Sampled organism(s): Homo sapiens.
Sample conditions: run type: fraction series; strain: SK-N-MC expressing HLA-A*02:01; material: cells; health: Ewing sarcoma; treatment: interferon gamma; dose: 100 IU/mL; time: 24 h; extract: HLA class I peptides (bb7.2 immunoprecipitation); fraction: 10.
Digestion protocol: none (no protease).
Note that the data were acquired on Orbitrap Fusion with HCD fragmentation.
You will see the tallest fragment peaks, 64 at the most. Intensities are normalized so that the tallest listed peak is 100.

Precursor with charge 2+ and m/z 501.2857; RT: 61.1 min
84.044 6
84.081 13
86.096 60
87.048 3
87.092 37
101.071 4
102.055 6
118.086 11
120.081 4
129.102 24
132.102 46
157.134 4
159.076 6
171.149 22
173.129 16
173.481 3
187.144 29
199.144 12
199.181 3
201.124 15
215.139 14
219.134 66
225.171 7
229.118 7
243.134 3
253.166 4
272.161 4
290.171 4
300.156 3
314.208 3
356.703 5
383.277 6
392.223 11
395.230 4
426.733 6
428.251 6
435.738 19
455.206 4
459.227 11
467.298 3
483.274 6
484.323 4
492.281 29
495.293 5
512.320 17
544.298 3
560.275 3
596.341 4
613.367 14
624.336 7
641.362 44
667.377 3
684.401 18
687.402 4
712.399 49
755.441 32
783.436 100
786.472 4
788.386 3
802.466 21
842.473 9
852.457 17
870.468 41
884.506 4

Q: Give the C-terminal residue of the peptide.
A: Residue: leucine or isoleucine (L/I).

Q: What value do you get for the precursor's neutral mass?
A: 1000.557 Da, obtained as 2 × (m/z − 1.00728).

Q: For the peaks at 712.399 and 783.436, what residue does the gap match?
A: Spacing 71.037 -> alanine (A), residue mass 71.037.

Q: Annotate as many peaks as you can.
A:
E-H2O immonium	84.044
L/I immonium	86.096
E immonium	102.055
y1	132.102
AS internal	159.076
y2-H2O	201.124
LE-CO internal	215.139
y2	219.134
LE internal	243.134
b2-NH3	253.166
y3-H2O	272.161
y3	290.171
b6++	356.703
b3	383.277
b7++	392.223
b8-H2O++	426.733
b8++	435.738
a4	484.323
precursor-H2O++	492.281
b4-NH3	495.293
b4	512.320
a5	613.367
b5-NH3	624.336
b5	641.362
a6	684.401
b6	712.399
a7	755.441
b7	783.436
a8	842.473
b8-H2O	852.457
b8	870.468

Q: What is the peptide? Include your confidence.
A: RLLEEAASL (99%)

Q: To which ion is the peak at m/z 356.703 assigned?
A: You are looking at b6++ at m/z 356.703, which corresponds to the first 6 residues (RLLEEA), charge 2+.